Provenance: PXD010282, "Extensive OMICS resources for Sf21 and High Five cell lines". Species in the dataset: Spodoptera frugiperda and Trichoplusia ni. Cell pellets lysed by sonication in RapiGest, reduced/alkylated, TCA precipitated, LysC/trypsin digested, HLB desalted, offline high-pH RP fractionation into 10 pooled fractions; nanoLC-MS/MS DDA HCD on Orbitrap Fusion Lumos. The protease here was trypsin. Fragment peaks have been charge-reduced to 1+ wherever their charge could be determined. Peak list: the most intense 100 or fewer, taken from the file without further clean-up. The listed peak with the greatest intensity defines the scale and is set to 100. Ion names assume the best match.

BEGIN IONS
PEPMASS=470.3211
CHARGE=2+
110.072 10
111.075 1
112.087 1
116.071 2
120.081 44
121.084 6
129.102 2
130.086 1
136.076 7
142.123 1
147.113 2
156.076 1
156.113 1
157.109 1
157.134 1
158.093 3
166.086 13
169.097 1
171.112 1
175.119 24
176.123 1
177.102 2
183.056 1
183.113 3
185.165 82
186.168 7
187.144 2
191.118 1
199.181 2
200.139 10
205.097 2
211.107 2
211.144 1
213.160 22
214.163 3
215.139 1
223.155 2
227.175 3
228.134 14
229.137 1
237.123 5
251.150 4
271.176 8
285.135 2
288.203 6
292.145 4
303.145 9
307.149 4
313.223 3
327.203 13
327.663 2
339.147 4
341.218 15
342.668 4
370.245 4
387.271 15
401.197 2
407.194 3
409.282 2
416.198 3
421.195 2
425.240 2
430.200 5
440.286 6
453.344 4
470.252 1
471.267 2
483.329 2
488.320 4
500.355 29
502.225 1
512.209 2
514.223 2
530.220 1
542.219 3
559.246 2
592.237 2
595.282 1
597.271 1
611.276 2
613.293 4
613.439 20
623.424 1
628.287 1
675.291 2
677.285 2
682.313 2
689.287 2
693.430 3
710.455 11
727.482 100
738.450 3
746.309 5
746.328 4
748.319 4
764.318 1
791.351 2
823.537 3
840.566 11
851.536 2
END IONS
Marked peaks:
- 175.119: y1 +R
- 288.203: y2 +L
- 387.271: y3 +V
- 500.355: y4 +L
- 613.439: y5 +L
- 727.482: y6 +N
- 840.566: y7 +I
- 213.160: b2 +VI
- 327.203: b3 +N
- 440.286: b4 +L
- 157.109: y1-H2O
- 158.093: y1-NH3
- 271.176: y2-NH3
- 370.245: y3-NH3
- 483.329: y4-NH3
- 710.455: y6-NH3
- 823.537: y7-NH3
- 185.165: a2
- 199.181: internal-LL-CO
- 200.139: internal-IN-CO
- 227.175: internal-LL
- 228.134: internal-IN
- 341.218: internal-INL
- 112.087: R-NH3 immonium
- 176.123: y1 isotope
- 186.168: a2 isotope
- 214.163: b2 isotope
- 229.137: internal-IN isotope
Proposed peptide: VINLLVLR
Est. probability: 0.99
Mods: none
Monoisotopic mass: 938.6277 Da
Error: -0.0 ppm
Bonds covered: 7 of 7
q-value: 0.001
Protein: tRNA (32-2'-O)-methyltransferase regulator THADA (LOC118267903, A0A9R0DP01)
Observed mass: 938.628 Da